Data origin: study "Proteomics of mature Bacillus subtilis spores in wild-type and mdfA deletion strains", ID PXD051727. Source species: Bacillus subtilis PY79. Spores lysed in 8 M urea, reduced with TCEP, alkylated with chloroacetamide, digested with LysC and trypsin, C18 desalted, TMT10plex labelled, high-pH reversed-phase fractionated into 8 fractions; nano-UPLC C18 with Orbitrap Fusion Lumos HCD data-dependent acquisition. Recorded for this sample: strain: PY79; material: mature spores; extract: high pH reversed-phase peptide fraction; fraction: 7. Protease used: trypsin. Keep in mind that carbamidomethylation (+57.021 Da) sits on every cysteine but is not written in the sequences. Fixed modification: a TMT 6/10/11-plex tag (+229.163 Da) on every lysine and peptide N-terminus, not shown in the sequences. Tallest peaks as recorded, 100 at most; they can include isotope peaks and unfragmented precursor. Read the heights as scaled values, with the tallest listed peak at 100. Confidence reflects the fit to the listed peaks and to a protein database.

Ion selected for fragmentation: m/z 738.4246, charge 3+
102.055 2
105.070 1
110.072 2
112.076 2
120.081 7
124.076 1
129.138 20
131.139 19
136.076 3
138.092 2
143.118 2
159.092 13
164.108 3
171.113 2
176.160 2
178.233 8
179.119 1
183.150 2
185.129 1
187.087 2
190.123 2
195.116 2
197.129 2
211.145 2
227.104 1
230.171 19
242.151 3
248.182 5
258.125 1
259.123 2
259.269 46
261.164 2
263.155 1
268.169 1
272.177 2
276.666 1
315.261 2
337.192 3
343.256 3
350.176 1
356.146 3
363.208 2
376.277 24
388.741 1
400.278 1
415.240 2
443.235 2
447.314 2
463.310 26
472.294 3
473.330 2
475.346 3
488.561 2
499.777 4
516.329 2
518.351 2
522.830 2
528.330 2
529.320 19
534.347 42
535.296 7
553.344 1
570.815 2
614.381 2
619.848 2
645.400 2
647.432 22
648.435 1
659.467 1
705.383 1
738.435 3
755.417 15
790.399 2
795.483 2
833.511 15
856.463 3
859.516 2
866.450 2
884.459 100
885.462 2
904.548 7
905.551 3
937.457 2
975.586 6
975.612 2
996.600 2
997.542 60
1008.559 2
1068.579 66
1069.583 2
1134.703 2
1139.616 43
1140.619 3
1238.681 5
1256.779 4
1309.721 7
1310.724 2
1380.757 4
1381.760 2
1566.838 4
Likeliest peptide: IGEPEEIAAVAAWLASK
Reliability: 0.99
Modifications: only the fixed ones
Molecular formula: C96[13C]8H167N21[15N]2O29
Calculated monoisotopic mass: 2212.2509 Da
Precursor error: +0.5 ppm
Explained intensity: 76%
Bond coverage: 15 of 16
Taxon: Bacillus subtilis
Precursor neutral mass: 2212.252 Da
Order taken from the database: P4-E5
Peak labels: 102.055 is imm E; 129.138 is reporter ion; 131.139 is reporter ion; 143.118 is int. AV-CO; 159.092 is imm W; 171.113 is int. AV; 185.129 is int. IA; 227.104 is int. EP; 230.171 is intact tag; 242.151 is int. AAV; 258.125 is int. AW; 315.261 is a1+; 343.256 is b1+; 356.146 is int. EPE; 376.277 is y1+; 400.278 is b2+; 463.310 is y2+; 529.320 is b3+; 534.347 is y3+; 647.432 is y4+; 648.435 is y4+ 13C; 755.417 is b5+; 833.511 is y5+; 856.463 is a6+; 866.450 is b6-H2O+; 884.459 is b6+; 885.462 is b6+ 13C; 904.548 is y6+; 905.551 is y6+ 13C; 975.586 is y7+; 997.542 is b7+; 1068.579 is b8+; 1069.583 is b8+ 13C; 1139.616 is b9+; 1140.619 is b9+ 13C; 1238.681 is b10+; 1309.721 is b11+; 1310.724 is b11+ 13C; 1380.757 is b12+; 1381.760 is b12+ 13C; 1566.838 is b13+